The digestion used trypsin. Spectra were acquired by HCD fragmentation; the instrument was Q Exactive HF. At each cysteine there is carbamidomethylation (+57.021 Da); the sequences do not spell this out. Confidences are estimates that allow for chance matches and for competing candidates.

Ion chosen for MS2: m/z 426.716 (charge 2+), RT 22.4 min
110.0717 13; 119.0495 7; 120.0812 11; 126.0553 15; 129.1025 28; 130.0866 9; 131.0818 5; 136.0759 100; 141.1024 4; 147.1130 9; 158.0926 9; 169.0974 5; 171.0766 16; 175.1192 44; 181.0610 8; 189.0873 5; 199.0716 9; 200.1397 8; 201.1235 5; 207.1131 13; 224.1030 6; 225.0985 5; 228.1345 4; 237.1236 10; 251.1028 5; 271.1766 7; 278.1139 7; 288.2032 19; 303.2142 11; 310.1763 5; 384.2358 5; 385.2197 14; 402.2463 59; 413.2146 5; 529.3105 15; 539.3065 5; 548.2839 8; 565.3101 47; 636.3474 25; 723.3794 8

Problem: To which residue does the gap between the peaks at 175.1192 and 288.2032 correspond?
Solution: They sit 113.0840 apart, and that matches leucine or isoleucine (L/I) (residue mass 113.0841).

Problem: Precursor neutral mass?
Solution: It comes to 851.417 Da, via (m/z − 1.00728) × 2.

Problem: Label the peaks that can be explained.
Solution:
y1 +R	175.1192
y2 +L	288.2032
y3 +N	402.2463
y4 +Y	565.3101
y5 +A	636.3474
y6 +S	723.3794
y1-NH3	158.0926
y2-NH3	271.1766
y3-H2O	384.2358
y3-NH3	385.2197
y4-NH3	548.2839
b2-H2O	199.0716
a2	189.0873
internal NL-CO	200.1397
internal NL	228.1345
internal YN	278.1139
immonium Y	136.0759

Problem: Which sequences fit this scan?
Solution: ESAYNLR
Match confidence: 0.99

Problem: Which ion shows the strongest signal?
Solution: The peak at m/z 136.0759 comes from immonium Y, that is, the immonium ion of tyrosine.